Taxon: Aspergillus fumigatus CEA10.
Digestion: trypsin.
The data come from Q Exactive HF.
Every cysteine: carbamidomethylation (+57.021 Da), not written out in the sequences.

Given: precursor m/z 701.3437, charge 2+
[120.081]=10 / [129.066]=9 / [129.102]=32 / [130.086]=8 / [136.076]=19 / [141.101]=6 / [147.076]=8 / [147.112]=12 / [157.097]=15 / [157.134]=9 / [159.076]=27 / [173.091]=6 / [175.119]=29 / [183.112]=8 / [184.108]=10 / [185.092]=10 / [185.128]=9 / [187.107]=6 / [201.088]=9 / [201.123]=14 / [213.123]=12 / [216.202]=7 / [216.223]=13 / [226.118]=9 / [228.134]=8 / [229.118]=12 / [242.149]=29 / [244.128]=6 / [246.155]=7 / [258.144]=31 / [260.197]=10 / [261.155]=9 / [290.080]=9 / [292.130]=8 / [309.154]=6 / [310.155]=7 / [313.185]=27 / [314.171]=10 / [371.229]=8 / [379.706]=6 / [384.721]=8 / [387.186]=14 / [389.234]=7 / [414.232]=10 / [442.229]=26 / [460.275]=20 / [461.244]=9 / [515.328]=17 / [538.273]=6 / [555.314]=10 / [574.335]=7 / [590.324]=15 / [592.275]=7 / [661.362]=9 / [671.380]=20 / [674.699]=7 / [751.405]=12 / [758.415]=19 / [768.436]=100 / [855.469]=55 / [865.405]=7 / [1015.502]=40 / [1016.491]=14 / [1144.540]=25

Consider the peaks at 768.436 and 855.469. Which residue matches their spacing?
Peak-to-peak difference 87.033; matches serine (S), residue mass 87.032.

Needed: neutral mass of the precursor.
Mass (neutral) 1400.673 Da, computed as (m/z − 1.00728) × 2.

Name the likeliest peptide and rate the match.
TGVECSPPLTNAR
Posterior probability: 99%
Alternatives: none

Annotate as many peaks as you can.
129.10 internal GV-CO; 157.10 internal GV; 159.08 b2; 175.12 y1; 185.09 internal SP; 201.12 internal VE-CO; 229.12 internal VE; 246.16 y2; 258.14 b3; 290.08 internal EC; 384.72 y7^2; 387.19 b4; 461.24 y4; 574.34 y5; 671.38 y6; 751.41 y7-NH3; 768.44 y7; 855.47 y8; 1015.50 y9; 1144.54 y10

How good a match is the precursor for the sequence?
The calculated value is m/z 701.3432, and the resulting error is +0.7 ppm.